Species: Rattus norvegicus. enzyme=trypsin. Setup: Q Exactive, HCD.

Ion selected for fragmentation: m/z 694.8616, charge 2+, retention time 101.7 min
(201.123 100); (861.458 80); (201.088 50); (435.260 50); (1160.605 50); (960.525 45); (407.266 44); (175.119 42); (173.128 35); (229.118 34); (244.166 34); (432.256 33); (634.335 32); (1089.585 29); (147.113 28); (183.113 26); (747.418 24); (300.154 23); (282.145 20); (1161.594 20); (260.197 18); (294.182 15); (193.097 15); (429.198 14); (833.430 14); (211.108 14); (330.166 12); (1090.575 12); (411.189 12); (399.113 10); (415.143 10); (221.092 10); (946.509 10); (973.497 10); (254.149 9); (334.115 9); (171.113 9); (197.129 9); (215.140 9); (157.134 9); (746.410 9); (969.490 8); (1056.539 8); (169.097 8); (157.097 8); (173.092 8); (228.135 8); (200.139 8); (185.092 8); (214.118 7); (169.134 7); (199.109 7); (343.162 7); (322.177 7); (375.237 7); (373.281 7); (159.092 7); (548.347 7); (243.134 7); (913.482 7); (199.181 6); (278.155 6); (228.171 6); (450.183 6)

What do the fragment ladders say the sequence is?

For precursor m/z 694.8616 and charge 2+: neutral mass 1387.709 Da.

Stepping through the y ions from the C-terminus, beginning from water plus a proton (19.018):
y1 175.119: +156.101 = R
y3 375.237: +200.118 = a gap that may be L/I + S, or T + V (this step gives no order)
y4 432.256: +57.019 = G
y? 634.335: +202.079 = a gap that may be A + M, or T + T (this step gives no order)
y? 747.418: +113.083 = L/I
y? 861.458: +114.040 = N
y? 960.525: +99.067 = V
y? 1089.585: +129.060 = E
y? 1160.605: +71.020 = A
Whole peptide (MH+) minus the last y ion: 228.11 = a gap that may be D + L/I, or E + V, or M + P (this step gives no order)

b ions read from the N-terminal end; the starting point is a proton (1.007):
b2 229.118: +228.111 = a gap that may be D + L/I, or E + V, or M + P (this step gives no order)
b3 300.154: +71.036 = A
b4 429.198: +129.044 = E

Partial sequence: [gap 228.111]AEVNL[gap 202.079]G[gap 200.118]R. Each L may be isoleucine.

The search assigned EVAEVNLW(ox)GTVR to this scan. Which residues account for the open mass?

The gap of 228.111 is EV, calculated 228.111.
The gap of 202.079 is W(ox), calculated 202.074.
The gap of 200.118 is TV, calculated 200.116.
The whole peptide comes to 1387.710 Da, against 1387.709 measured.

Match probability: 90%
Annotation:
mz,ion
175.12,y1
375.24,y3
432.26,y4
634.34,y5
747.42,y6
861.46,y7
960.53,y8
1089.59,y9
1160.61,y10
229.12,b2
300.15,b3
429.20,b4
211.11,b2-H2O
282.15,b3-H2O
411.19,b4-H2O
201.12,a2
171.11,int. VA
173.09,int. AE-CO
200.14,int. NL-CO
201.09,int. AE
214.12,int. VN
228.14,int. NL
343.16,int. EVN
159.09,imm. W